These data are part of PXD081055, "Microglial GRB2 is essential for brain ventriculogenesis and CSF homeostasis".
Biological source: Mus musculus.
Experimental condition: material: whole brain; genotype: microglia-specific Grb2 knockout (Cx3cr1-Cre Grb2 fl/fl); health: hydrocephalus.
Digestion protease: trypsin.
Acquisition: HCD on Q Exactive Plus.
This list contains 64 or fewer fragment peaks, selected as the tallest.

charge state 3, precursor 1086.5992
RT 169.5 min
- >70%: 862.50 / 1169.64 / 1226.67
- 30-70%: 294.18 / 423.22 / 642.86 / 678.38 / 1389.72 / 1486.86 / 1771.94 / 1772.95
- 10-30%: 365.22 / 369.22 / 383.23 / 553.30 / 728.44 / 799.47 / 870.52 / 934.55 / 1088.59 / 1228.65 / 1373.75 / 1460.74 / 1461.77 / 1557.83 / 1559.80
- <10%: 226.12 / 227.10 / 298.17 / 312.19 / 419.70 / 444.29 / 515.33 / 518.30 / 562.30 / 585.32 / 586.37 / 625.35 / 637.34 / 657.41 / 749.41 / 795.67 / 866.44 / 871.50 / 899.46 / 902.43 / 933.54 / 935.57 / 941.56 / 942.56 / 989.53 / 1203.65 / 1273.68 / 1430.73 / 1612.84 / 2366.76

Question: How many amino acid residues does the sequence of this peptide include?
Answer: The peptide has 34 residues.

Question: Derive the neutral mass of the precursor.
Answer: Result 3256.776 Da; calc: (m/z − 1.00728) × 3.

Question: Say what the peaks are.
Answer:
444.29 y4
515.33 y5
586.37 y6
657.41 y7
728.44 y8
799.47 y9
870.52 y10
941.56 y11
1169.64 y13
585.32 y13++
1226.67 y14
1389.72 y15
1460.74 y16
1771.94 y19
298.17 b3
553.30 b6
749.41 b8
862.50 b9
1088.59 b11
1373.75 b14
1486.86 b15
227.10 PE internal
294.18 PLT-H2O internal
312.19 PLT internal
383.23 TAIP internal
942.56 y11 M+1
1772.95 y19 M+1

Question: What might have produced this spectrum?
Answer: SPLPSAPVLPELTAIPLTAYGPMAAAAAAAAVVR, confident, 99%

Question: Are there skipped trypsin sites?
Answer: Zero missed sites.

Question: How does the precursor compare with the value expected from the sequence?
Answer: The calculated m/z equals 1086.6037; accordingly, the error equals -4.2 ppm.

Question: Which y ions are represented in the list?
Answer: y4, y5, y6, y7, y8, y9, y10, y11, y13, y14, y15, y16 and y19.